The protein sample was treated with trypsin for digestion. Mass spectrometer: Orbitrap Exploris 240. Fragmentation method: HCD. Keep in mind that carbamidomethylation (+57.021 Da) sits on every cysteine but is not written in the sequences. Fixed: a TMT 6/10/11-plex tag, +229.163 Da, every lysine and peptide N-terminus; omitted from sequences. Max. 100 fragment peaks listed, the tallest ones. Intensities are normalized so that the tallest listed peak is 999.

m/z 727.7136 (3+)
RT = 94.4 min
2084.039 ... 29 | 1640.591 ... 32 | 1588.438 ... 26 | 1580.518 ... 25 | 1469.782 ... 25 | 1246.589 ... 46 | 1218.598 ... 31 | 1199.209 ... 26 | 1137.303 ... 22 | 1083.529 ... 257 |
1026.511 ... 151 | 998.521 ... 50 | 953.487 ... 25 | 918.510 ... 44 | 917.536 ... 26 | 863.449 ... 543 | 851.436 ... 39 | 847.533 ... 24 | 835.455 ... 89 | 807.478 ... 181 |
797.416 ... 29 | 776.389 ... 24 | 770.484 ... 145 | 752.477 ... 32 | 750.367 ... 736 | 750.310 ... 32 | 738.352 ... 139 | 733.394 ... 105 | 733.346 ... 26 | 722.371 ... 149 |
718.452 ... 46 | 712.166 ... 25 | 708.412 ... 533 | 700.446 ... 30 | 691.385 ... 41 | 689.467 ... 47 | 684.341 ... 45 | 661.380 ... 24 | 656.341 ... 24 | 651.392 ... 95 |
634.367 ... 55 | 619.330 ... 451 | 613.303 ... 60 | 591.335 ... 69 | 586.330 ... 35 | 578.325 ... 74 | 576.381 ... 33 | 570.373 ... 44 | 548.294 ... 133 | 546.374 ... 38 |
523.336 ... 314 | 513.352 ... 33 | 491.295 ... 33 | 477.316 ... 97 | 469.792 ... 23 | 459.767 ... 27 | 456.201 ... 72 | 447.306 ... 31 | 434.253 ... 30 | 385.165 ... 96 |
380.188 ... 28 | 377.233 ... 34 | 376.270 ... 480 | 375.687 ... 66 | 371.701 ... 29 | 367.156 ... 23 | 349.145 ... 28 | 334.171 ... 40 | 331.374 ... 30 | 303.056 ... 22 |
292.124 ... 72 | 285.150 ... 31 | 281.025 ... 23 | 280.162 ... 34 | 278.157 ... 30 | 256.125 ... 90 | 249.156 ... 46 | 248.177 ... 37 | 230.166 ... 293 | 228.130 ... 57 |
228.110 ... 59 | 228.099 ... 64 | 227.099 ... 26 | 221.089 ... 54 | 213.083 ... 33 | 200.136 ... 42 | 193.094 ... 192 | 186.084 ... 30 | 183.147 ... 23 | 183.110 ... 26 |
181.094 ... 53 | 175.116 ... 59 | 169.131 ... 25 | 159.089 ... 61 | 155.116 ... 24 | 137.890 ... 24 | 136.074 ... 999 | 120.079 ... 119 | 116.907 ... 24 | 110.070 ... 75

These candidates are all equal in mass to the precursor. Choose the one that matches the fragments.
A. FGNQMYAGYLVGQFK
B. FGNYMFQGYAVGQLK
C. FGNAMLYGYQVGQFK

Option C. Match counts for b and y ions: 8 for A, 4 for B and 14 for C.

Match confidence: high
Fragment assignments: 376.270 (y1 +K), 523.336 (y2 +F), 651.392 (y3 +Q), 708.412 (y4 +G), 807.478 (y5 +V), 377.233 (b1 +F), 434.253 (b2 +G), 548.294 (b3 +N), 619.330 (b4 +A), 750.367 (b5 +M), 863.449 (b6 +L), 1026.511 (b7 +Y), 1083.529 (b8 +G), 1246.589 (b9 +Y), 634.367 (y3-NH3), 691.385 (y4-NH3), 918.510 (y6-NH3), 733.346 (b5-NH3), 591.335 (a4), 722.371 (a5), 835.455 (a6), 998.521 (a7), 1218.598 (a9), 186.084 (internal-NA), 193.094 (internal-YG-CO), 200.136 (internal-QV-CO), 221.089 (internal-YG), 228.130 (internal-QV), 285.150 (internal-QVG), 292.124 (internal-YQ), 334.171 (internal-LYG), 349.145 (internal-GYQ), 120.079 (F immonium), 136.074 (Y immonium), 230.166 (intact tag)